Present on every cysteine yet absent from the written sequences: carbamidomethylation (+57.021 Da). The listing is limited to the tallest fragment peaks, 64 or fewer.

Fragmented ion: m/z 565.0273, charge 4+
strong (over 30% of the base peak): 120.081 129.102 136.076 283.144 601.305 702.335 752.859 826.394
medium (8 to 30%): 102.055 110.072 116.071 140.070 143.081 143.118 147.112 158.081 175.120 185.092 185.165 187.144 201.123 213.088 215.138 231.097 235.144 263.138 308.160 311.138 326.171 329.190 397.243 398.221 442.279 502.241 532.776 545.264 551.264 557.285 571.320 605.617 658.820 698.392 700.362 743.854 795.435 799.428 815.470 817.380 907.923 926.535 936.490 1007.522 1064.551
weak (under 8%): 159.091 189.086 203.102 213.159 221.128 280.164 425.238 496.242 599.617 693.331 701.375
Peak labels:
- 102.055: a1
- 110.072: H immonium
- 120.081: F immonium
- 136.076: Y immonium
- 175.120: y1
- 185.165: internal-LV-28
- 187.144: internal-TL-28
- 189.086: internal-TS
- 203.102: a2
- 213.088: b2-18
- 213.159: internal-LV
- 215.138: internal-TL
- 231.097: b2
- 235.144: internal-VY-28
- 263.138: internal-VY
- 283.144: internal-YF-28
- 311.138: internal-YF
- 326.171: b3-18
- 329.190: y3
- 425.238: b4-18
- 442.279: y4
- 502.241: y14(3+)
- 532.776: y10(2+)
- 551.264: y15(3+)
- 571.320: y5
- 601.305: y11(2+)
- 605.617: y16(3+)
- 658.820: y12(2+)
- 693.331: y13-18(2+)
- 700.362: y6
- 702.335: y13(2+)
- 743.854: y14-18(2+)
- 752.859: y14(2+)
- 799.428: y7
- 817.380: y15-18(2+)
- 826.394: y15(2+)
- 907.923: y16(2+)
- 936.490: y8
- 1007.522: y9
- 1064.551: y10
Best candidate: ETLVYFTSDHGAHVEELGPR - 0.99
PTMs: none
Chemical formula: C100H149N27O33
Calculated mass: 2256.0811 Da
Bond coverage: 16 of 19
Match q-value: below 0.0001
Species: Mus musculus
Order not fixed by the main ion series: E1-T2, L3-V4, G18-P19

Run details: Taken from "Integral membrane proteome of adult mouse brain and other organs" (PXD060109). The sample was prepared from Mus musculus. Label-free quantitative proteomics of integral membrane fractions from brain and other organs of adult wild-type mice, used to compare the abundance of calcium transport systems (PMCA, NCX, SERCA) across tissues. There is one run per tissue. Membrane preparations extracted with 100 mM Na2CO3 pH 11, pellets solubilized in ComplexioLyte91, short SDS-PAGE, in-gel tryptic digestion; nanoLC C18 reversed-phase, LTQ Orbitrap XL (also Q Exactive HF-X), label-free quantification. Sample details: genotype: wild type; material: bladder; extract: integral membrane fraction (carbonate-extracted); time: adult. Cleavage enzyme: trypsin.